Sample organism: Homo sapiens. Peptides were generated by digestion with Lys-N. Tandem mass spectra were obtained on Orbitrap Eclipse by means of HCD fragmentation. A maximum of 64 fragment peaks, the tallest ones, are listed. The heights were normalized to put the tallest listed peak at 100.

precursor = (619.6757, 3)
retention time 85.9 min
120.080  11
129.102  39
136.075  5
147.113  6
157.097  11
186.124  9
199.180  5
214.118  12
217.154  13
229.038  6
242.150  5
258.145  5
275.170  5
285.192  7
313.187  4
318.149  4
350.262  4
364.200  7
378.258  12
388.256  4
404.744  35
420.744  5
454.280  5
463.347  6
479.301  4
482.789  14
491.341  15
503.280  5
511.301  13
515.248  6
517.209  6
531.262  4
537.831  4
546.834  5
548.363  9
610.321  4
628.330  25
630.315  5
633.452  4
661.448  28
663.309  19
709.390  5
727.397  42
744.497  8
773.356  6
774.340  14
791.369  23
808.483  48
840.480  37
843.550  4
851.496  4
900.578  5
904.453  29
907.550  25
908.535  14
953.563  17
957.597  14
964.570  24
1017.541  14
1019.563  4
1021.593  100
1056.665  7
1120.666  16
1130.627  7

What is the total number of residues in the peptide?
Residues: 16.

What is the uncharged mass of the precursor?
Applying (m/z − 1.00728) × 3 yields 1856.005 Da.

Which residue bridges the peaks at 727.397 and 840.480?
Delta = 113.083; match: leucine or isoleucine (L/I) (residue mass 113.084).

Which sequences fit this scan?
KSDPSIVLLLQC(cam)DIQK
Estimated probability: 99%
Alternative assignments: none in contention

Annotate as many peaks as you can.
129.102 y1-H2O, 147.113 y1, 258.145 y2-NH3, 275.170 y2, 364.200 b7++, 388.256 y3, 420.744 b8++, 503.280 y4, 515.248 b5, 517.209 int LQC(cam)D, 610.321 b6-H2O, 628.330 b6, 663.309 y5, 709.390 b7-H2O, 727.397 b7, 773.356 y6-H2O, 774.340 y6-NH3, 791.369 y6, 840.480 b8, 904.453 y7, 953.563 b9, 1017.541 y8, 1130.627 y9

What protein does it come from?
Visinin-like protein 1 (VSNL1, P62760), residues 176 to 191.

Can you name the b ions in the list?
b5, b6, b7, b8 and b9.

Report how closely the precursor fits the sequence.
Compared with the calculated m/z (619.6765), the error amounts to -1.3 ppm.

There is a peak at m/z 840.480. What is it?
Assignment for m/z 840.480: b8, i.e. the first 8 residues (KSDPSIVL), charge 1+.